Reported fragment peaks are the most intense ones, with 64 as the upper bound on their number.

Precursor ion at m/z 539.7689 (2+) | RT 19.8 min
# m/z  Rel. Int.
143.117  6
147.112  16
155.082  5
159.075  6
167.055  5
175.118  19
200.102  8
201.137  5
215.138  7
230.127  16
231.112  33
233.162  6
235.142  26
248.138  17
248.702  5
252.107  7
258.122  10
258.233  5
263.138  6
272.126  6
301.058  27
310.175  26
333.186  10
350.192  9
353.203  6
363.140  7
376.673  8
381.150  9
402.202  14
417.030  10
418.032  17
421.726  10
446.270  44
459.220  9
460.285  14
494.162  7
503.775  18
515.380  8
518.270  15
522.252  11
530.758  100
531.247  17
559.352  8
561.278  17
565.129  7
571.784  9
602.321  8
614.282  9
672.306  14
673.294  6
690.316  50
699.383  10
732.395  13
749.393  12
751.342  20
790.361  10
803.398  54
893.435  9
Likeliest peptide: QFIENHYK - confident
Modifications: none
Share of listed intensity explained: 46%
Bond coverage: 5 of 7
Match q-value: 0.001
Neutral mass: 1077.523 Da
Order taken from the database: Q1-F2, N5-H6
Ion assignments: 147.112 [y1] | 248.138 [a2] | 252.107 [int NH] | 258.122 [b2-H2O] | 310.175 [y2] | 363.140 [int ENH-H2O] | 376.673 [b6-NH3++] | 381.150 [int ENH] | 402.202 [y6++] | 530.758 [precursor-H2O++] | 531.247 [precursor-NH3++] | 561.278 [y4] | 614.282 [b5-H2O] | 672.306 [y5-H2O] | 673.294 [y5-NH3] | 690.316 [y5] | 751.342 [b6-H2O] | 803.398 [y6]

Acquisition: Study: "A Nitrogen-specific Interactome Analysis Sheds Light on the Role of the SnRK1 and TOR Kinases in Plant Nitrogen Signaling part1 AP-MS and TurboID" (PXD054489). Derived from Arabidopsis thaliana. Proteins were proteolysed with trypsin. Data acquired on Q Exactive.